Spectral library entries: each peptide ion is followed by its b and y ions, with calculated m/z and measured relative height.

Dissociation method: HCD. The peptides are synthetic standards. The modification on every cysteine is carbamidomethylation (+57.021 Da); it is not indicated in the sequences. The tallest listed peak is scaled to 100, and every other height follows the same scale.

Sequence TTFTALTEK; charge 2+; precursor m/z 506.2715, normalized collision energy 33
pk 147.113 13 <y(1)>
pk 203.103 42 <b(2)>
pk 276.155 13 <y(2)>
pk 350.171 4 <b(3)>
pk 377.203 42 <y(3)>
pk 490.287 23 <y(4)>
pk 561.324 43 <y(5)>
pk 635.340 2 <b(6)>
pk 662.372 78 <y(6)>
pk 736.388 1 <b(7)>
pk 809.440 100 <y(7)>
pk 910.488 10 <y(8)>

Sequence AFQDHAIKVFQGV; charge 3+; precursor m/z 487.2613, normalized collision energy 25
pk 118.086 22 <y(1)>
pk 175.108 37 <y(2)>
pk 219.113 33 <b(2)>
pk 300.132 3 <b(5)²⁺>
pk 303.166 6 <y(3)>
pk 339.203 1 <y(6)²⁺>
pk 347.171 3 <b(3)>
pk 450.235 4 <y(4)>
pk 456.240 2 <b(8)²⁺>
pk 499.793 16 <y(9)²⁺>
pk 505.775 3 <b(9)²⁺>
pk 549.303 8 <y(5)>
pk 557.306 19 <y(10)²⁺>
pk 579.309 5 <b(10)²⁺>
pk 599.257 4 <b(5)>
pk 621.336 100 <y(11)²⁺>
pk 643.338 8 <b(11)²⁺>
pk 670.294 7 <b(6)>
pk 671.849 16 <b(12)²⁺>
pk 677.398 11 <y(6)>
pk 694.870 71 <y(12)²⁺>
pk 783.378 23 <b(7)>
pk 790.482 8 <y(7)>
pk 861.519 8 <y(8)>
pk 911.473 3 <b(8)>
pk 998.578 3 <y(9)>
pk 1113.605 1 <y(10)>

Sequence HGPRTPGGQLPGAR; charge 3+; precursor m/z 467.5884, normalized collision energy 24
pk 175.119 4 <y(1)>
pk 195.088 23 <b(2)>
pk 200.619 9 <y(4)²⁺>
pk 257.161 2 <y(5)²⁺>
pk 275.148 2 <b(5)²⁺>
pk 303.178 1 <y(3)>
pk 352.185 2 <b(7)²⁺>
pk 380.696 2 <b(8)²⁺>
pk 400.230 48 <y(4)>
pk 426.738 3 <y(9)²⁺>
pk 444.725 29 <b(9)²⁺>
pk 501.267 28 <b(10)²⁺>
pk 513.314 6 <y(5)>
pk 578.305 5 <b(12)²⁺>
pk 603.839 66 <y(12)²⁺>
pk 613.823 2 <b(13)²⁺>
pk 632.349 100 <y(13)²⁺>
pk 755.416 1 <y(8)>
pk 852.469 2 <y(9)>
pk 888.443 8 <b(9)>
pk 1001.528 6 <b(10)>

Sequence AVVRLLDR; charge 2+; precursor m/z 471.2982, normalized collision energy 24
pk 171.113 13 <b(2)>
pk 175.119 90 <y(1)>
pk 270.181 2 <b(3)>
pk 290.146 4 <y(2)>
pk 403.230 4 <y(3)>
pk 426.282 5 <b(4)>
pk 516.314 7 <y(4)>
pk 652.450 7 <b(6)>
pk 767.477 100 <b(7)>

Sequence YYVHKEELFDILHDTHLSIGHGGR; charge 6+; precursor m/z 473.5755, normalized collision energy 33
pk 175.119 12 <y(1)>
pk 213.614 35 <y(4)²⁺>
pk 232.140 4 <y(2)>
pk 242.125 22 <y(5)²⁺>
pk 289.162 56 <y(3)>
pk 298.667 13 <y(6)²⁺>
pk 311.839 10 <y(9)³⁺>
pk 327.134 22 <b(2)>
pk 342.183 29 <y(7)²⁺>
pk 345.521 12 <y(10)³⁺>
pk 383.863 8 <y(11)³⁺>
pk 398.725 21 <y(8)²⁺>
pk 426.221 29 <y(4)>
pk 429.550 55 <y(12)³⁺>
pk 467.244 42 <y(13)³⁺>
pk 467.254 42 <y(9)²⁺>
pk 483.242 100 <y(5)>
pk 504.939 6 <y(14)³⁺>
pk 517.778 18 <y(10)²⁺>
pk 531.766 4 <b(8)²⁺>
pk 543.281 18 <y(15)³⁺>
pk 563.261 4 <b(4)>
pk 575.292 26 <y(11)²⁺>
pk 592.304 13 <y(16)³⁺>
pk 596.326 27 <y(6)>
pk 605.301 6 <b(9)²⁺>
pk 643.821 43 <y(12)²⁺>
pk 662.814 10 <b(10)²⁺>
pk 683.358 71 <y(7)>
pk 691.356 5 <b(5)>
pk 700.363 18 <y(13)²⁺>
pk 719.356 5 <b(11)²⁺>
pk 756.905 4 <y(14)²⁺>
pk 796.442 22 <y(8)>
pk 804.406 6 <b(20)³⁺>
pk 804.412 6 <y(21)³⁺>
pk 814.419 9 <y(15)²⁺>
pk 949.441 4 <b(7)>
pk 1034.549 4 <y(10)>
pk 1149.576 4 <y(11)>

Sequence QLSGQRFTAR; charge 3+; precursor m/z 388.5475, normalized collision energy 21
pk 175.119 3 <y(1)>
pk 242.150 3 <b(2)>
pk 246.156 1 <y(2)>
pk 325.690 6 <y(5)²⁺>
pk 347.204 2 <y(3)>
pk 389.720 8 <y(6)²⁺>
pk 418.230 29 <y(7)²⁺>
pk 461.746 100 <y(8)²⁺>
pk 494.272 2 <y(4)>
pk 495.262 1 <b(9)²⁺>
pk 518.288 9 <y(9)²⁺>

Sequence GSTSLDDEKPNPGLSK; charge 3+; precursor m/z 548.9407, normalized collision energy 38
pk 145.061 19 <b(2)>
pk 147.113 36 <y(1)>
pk 234.145 44 <y(2)>
pk 246.108 2 <b(3)>
pk 251.155 5 <y(5)²⁺>
pk 347.229 8 <y(3)>
pk 356.703 8 <y(7)²⁺>
pk 404.250 6 <y(4)>
pk 420.751 11 <y(8)²⁺>
pk 485.272 10 <y(9)²⁺>
pk 501.303 90 <y(5)>
pk 542.785 17 <y(10)²⁺>
pk 600.299 39 <y(11)²⁺>
pk 615.346 12 <y(6)>
pk 656.841 19 <y(12)²⁺>
pk 700.357 22 <y(13)²⁺>
pk 712.399 100 <y(7)>
pk 750.881 2 <y(14)²⁺>
pk 840.494 12 <y(8)>
pk 969.536 7 <y(9)>
pk 1084.563 5 <y(10)>
pk 1199.590 8 <y(11)>

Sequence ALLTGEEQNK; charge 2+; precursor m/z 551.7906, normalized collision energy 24
pk 147.113 2 <y(1)>
pk 185.128 60 <b(2)>
pk 261.156 4 <y(2)>
pk 298.213 27 <b(3)>
pk 352.664 1 <y(6)²⁺>
pk 389.214 3 <y(3)>
pk 399.260 16 <b(4)>
pk 403.188 5 <y(7)²⁺>
pk 456.282 2 <b(5)>
pk 459.730 59 <y(8)²⁺>
pk 516.272 5 <y(9)²⁺>
pk 518.257 7 <y(4)>
pk 585.324 2 <b(6)>
pk 647.299 7 <y(5)>
pk 704.321 61 <y(6)>
pk 714.367 1 <b(7)>
pk 805.369 100 <y(7)>
pk 842.425 2 <b(8)>
pk 918.453 62 <y(8)>
pk 956.468 1 <b(9)>
pk 1031.537 1 <y(9)>

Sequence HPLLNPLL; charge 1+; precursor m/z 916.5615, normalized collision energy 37
pk 132.102 1 <y(1)>
pk 235.119 100 <b(2)>
pk 245.186 6 <y(2)>
pk 342.239 17 <y(3)>
pk 348.203 21 <b(3)>
pk 456.282 3 <y(4)>
pk 461.287 12 <b(4)>
pk 575.330 11 <b(5)>
pk 672.383 1 <b(6)>
pk 785.467 3 <b(7)>

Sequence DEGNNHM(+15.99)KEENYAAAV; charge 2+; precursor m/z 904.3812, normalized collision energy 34
pk 118.086 17 <y(1)>
pk 189.123 70 <y(2)>
pk 245.077 100 <b(2)>
pk 302.098 25 <b(3)>
pk 331.198 13 <y(4)>
pk 416.141 17 <b(4)>
pk 536.212 16 <b(9)²⁺>
pk 600.733 43 <b(10)²⁺>
pk 657.754 64 <b(11)²⁺>
pk 667.243 67 <b(6)>
pk 739.286 48 <b(12)²⁺>
pk 774.805 62 <b(13)²⁺>
pk 810.323 39 <b(14)²⁺>
pk 814.278 36 <b(7)>
pk 942.373 15 <b(8)>
pk 1071.416 15 <b(9)>
pk 1200.459 20 <b(10)>

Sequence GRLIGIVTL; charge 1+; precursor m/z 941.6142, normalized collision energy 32
pk 214.130 100 <b(2)>
pk 233.150 35 <y(2)>
pk 327.214 49 <b(3)>
pk 610.404 47 <b(6)>
pk 709.472 93 <b(7)>
pk 810.520 89 <b(8)>

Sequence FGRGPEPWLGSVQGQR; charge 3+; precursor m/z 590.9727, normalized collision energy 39
pk 175.119 44 <y(1)>
pk 205.097 2 <b(2)>
pk 258.140 6 <b(5)²⁺>
pk 303.178 2 <y(2)>
pk 360.199 16 <y(3)>
pk 361.198 8 <b(3)>
pk 371.188 14 <b(7)²⁺>
pk 418.220 4 <b(4)>
pk 464.227 5 <b(8)²⁺>
pk 488.258 25 <y(4)>
pk 515.273 6 <b(5)>
pk 520.769 7 <b(9)²⁺>
pk 549.280 2 <b(10)²⁺>
pk 587.326 13 <y(5)>
pk 642.330 2 <b(12)²⁺>
pk 644.315 49 <b(6)>
pk 674.358 18 <y(6)>
pk 731.379 100 <y(7)>
pk 741.368 8 <b(7)>
pk 812.421 3 <y(15)²⁺>
pk 844.464 31 <y(8)>
pk 927.447 19 <b(8)>
pk 1030.543 4 <y(9)>
pk 1127.596 2 <y(10)>

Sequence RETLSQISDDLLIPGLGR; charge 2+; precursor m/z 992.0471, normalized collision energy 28
pk 175.119 14 <y(1)>
pk 286.151 4 <b(2)>
pk 499.299 47 <y(5)>
pk 612.383 4 <y(6)>
pk 629.817 3 <b(11)²⁺>
pk 838.551 100 <y(8)>
pk 953.578 77 <y(9)>
pk 1030.516 72 <b(9)>
pk 1145.543 78 <b(10)>
pk 1371.711 10 <b(12)>
pk 1484.796 34 <b(13)>

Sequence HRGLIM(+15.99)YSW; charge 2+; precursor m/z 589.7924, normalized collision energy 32
pk 205.097 55 <y(1)>
pk 289.182 13 <b(5)²⁺>
pk 292.129 44 <y(2)>
pk 294.167 11 <b(2)>
pk 351.189 3 <b(3)>
pk 362.700 100 <b(6)²⁺>
pk 444.231 22 <b(7)²⁺>
pk 464.273 12 <b(4)>
pk 487.747 22 <b(8)²⁺>
pk 577.357 43 <b(5)>
pk 724.392 43 <b(6)>
pk 887.456 20 <b(7)>